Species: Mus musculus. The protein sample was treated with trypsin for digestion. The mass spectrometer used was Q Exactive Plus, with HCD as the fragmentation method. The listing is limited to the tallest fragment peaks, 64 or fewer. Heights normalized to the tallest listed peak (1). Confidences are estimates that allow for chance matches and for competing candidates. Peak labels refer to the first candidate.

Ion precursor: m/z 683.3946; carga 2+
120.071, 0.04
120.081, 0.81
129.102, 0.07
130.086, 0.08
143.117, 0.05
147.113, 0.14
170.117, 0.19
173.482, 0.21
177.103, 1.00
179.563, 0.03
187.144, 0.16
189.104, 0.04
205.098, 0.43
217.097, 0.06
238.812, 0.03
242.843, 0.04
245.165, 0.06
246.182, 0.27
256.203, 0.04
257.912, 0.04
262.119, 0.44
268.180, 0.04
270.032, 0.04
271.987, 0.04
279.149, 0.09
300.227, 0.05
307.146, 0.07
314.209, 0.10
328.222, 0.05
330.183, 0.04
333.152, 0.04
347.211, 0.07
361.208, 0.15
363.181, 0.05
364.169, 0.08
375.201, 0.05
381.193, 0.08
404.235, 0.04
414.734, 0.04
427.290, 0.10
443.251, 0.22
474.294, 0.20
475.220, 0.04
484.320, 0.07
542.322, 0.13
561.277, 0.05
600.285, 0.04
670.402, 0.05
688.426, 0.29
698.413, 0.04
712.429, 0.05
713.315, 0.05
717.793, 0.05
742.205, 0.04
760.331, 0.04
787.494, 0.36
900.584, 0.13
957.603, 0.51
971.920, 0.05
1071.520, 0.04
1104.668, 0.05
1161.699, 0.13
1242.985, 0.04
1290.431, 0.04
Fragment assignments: 177.10 -> a_2, 120.08 -> immonium F, 957.60 -> y_8, 262.12 -> b_3, 205.10 -> b_2, 787.49 -> y_6, 688.43 -> y_5, 246.18 -> y_2, 443.25 -> internal K[hydroxyisobutyryl]LD, 474.29 -> y_4, 361.21 -> y_3, 147.11 -> y_1, 900.58 -> y_7, 542.32 -> internal VK[hydroxyisobutyryl]LD, 1161.70 -> y_10, 314.21 -> internal VK[hydroxyisobutyryl], 427.29 -> internal LVK[hydroxyisobutyryl], 130.09 -> y_1-NH3, 129.10 -> y_1-H2O, 328.22 -> internal K[hydroxyisobutyryl]L, 1104.67 -> y_9, 375.20 -> internal GFGL, 561.28 -> b_6-H2O, 300.23 -> internal K[hydroxyisobutyryl]L-CO
Interpretation: GFGFGLVK[hydroxyisobutyryl]LDVK
Conf.: 90%
Not ruled out: nothing close
PTMs: hydroxyisobutyrylation on K8
Chemical formula: C66H104N14O17
Share of listed intensity explained: 71%
Backbone bonds with an ion: 10 of 11
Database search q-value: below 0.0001
Protein match: Non-selective voltage-gated ion channel VDAC2 (Vdac2, Q60930)
Protein positions: 33-44
Organism: Mus musculus
Measured neutral mass: 1364.775 Da
Stretches of unproven order: G1-F2